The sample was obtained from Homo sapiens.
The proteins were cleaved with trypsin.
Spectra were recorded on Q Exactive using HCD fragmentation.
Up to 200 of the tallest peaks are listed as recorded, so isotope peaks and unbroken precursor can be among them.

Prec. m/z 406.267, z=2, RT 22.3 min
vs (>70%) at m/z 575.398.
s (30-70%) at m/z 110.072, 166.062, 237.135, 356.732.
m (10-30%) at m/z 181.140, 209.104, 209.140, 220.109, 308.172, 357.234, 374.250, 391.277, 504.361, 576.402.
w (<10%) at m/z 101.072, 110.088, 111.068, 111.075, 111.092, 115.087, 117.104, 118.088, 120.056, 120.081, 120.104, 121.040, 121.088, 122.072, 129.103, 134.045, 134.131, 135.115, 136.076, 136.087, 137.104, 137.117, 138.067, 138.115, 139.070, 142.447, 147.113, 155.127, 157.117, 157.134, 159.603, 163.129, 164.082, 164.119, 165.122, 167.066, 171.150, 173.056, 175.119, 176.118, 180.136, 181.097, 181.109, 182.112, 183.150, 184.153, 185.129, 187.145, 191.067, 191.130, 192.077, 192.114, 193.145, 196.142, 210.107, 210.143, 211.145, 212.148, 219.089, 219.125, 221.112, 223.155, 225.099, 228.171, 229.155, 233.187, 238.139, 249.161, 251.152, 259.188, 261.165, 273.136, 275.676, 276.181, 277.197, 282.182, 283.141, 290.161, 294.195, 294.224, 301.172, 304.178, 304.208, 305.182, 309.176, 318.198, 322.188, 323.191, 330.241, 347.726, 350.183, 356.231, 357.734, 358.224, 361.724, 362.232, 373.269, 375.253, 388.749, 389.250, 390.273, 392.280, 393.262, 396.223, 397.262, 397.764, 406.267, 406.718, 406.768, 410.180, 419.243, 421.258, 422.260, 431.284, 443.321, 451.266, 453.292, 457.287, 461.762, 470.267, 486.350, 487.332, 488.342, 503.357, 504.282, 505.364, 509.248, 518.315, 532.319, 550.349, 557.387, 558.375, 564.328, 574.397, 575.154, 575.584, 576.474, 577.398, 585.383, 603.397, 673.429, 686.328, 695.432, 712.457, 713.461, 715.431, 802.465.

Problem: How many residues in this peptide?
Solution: 7 residues in total.

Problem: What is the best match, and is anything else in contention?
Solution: VHAIPLR(+6.02) (99%)

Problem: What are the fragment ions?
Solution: 181.140 is y1, 294.224 is y2, 391.277 is y3, 504.361 is y4, 575.398 is y5, 712.457 is y6, 356.732 is y6 2+, 237.135 is b2, 308.172 is b3, 421.258 is b4, 518.315 is b5, 163.129 is y1-H2O, 277.197 is y2-NH3, 373.269 is y3-H2O, 374.250 is y3-NH3, 486.350 is y4-H2O, 487.332 is y4-NH3, 558.375 is y5-NH3, 695.432 is y6-NH3, 219.125 is b2-H2O, 290.161 is b3-H2O, 209.140 is a2, 393.262 is a4, 397.262 is precursor-H2O 2+, 406.267 is precursor 2+, 157.134 is internal-AI-CO, 181.109 is internal-HA-CO, 183.150 is internal-IP-CO, 185.129 is internal-AI, 209.104 is internal-HA, 211.145 is internal-IP, 282.182 is internal-AIP, 322.188 is internal-HAI, 419.243 is internal-HAIP, 110.072 is immonium H, 111.075 is immonium H isotope, 182.112 is internal-HA-CO isotope, 184.153 is internal-IP-CO isotope, 210.107 is internal-HA isotope, 210.143 is a2 isotope, 212.148 is internal-IP isotope, 238.139 is b2 isotope, 309.176 is b3 isotope, 323.191 is internal-HAI isotope, 357.234 is y6 2+ isotope, 357.734 is y6 2+ 2nd isotope, 375.253 is y3-NH3 isotope, 392.280 is y3 isotope, 397.764 is precursor-H2O 2+ isotope, 406.768 is precursor 2+ isotope, 422.260 is b4 isotope, 505.364 is y4 isotope, 576.402 is y5 isotope, 713.461 is y6 isotope

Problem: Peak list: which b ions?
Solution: b2, b3, b4 and b5.

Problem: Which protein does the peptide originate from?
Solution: Guanine nucleotide-binding protein G(I)/G(S)/G(T) subunit beta-2 (GNB2, P62879), residues 90 to 96 (other genes whose proteins hold it: 2).

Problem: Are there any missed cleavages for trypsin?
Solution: Zero.

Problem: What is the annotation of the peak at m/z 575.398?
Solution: The m/z 575.398 peak is y5, meaning the last 5 residues (AIPLR), charge 1+.